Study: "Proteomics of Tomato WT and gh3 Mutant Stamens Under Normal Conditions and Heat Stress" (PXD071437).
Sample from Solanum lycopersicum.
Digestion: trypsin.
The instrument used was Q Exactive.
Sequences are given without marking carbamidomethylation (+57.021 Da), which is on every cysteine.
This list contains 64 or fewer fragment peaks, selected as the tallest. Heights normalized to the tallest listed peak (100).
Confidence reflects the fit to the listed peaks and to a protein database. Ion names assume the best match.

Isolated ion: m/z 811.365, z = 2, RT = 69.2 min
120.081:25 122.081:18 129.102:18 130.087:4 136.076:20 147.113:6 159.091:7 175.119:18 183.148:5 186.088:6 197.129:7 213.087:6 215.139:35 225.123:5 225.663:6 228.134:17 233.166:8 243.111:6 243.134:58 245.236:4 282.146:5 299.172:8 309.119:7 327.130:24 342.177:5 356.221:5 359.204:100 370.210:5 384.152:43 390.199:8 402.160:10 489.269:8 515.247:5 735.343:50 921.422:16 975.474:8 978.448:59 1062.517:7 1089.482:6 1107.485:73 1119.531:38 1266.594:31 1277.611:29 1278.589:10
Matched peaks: 175.119 = y1; 359.204 = y3; 735.343 = y7; 921.422 = y8; 978.448 = y9; 1107.485 = y10; 402.160 = b4; 515.247 = b5; 342.177 = y3-NH3; 1089.482 = y10-H2O; 327.130 = b3-H2O; 384.152 = b4-H2O; 186.088 = internal-QG; 213.087 = internal-DP; 299.172 = internal-QGI; 120.081 = immonium F; 159.091 = immonium W
Sequence: ESQGIEGWGGFDPSR
Match probability: 99%
Share of listed intensity explained: 55% | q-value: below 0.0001 | Measured neutral mass: 1620.715 Da | Order taken from the database: E1-G4, G9-D12, P13-S14
Likely interfering peptide: ELIFGSGNDSLVENK, 2+, precursor 811.41. Ions: 147.113 = y1; 243.134 = b2; 356.221 = b3; 390.199 = y3; 489.269 = y4; 975.474 = y9; 1119.531 = y11; 1266.594 = y12